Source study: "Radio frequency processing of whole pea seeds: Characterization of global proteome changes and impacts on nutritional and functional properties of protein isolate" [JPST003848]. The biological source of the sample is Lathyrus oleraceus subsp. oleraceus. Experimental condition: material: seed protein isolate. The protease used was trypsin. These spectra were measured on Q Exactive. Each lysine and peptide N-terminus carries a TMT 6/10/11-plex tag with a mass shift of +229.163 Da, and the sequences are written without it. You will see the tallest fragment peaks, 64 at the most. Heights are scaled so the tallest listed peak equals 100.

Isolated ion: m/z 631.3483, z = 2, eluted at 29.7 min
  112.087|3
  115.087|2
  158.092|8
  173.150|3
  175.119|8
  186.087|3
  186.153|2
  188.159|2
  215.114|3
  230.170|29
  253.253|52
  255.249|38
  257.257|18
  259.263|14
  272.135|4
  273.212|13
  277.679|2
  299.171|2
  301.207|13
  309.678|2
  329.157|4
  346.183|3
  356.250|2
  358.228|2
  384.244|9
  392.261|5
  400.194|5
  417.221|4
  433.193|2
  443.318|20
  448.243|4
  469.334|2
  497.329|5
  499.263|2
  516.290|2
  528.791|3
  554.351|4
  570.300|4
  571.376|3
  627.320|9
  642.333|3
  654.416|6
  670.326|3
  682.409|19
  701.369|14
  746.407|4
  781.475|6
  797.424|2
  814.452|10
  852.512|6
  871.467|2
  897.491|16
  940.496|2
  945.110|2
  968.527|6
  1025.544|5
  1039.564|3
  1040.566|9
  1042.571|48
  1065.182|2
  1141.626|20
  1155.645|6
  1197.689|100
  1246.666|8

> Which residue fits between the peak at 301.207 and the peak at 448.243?
A residue mass of 147.035, that of methionine (M) with oxidation, matches the observed gap of 147.036.

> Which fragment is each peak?
y1 +R: 175.119
y4 +GGG: 346.183
y5 +A: 417.221
y6 +V: 516.290
y8 +GQ: 701.369
y9 +I: 814.452
b1 +A: 301.207
b2 +M[Oxidation]: 448.243
b5 +IGQ: 746.407
y1-NH3: 158.092
y2-NH3: 215.114
y3-NH3: 272.135
y4-NH3: 329.157
y5-NH3: 400.194
y6-NH3: 499.263
y7-NH3: 627.320
y9-NH3: 797.424
y10-CH4SO: 897.491
b2-CH4SO: 384.244
b3-CH4SO: 497.329
b4-CH4SO: 554.351
b5-CH4SO: 682.409
b6-CH4SO: 781.475
b7-CH4SO: 852.512
a1: 273.212
imm. R-NH3: 112.087
cleaved tag: 230.170

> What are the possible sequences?
AM[Oxidation]IGQVAGGGR
Confidence in the match: 0.99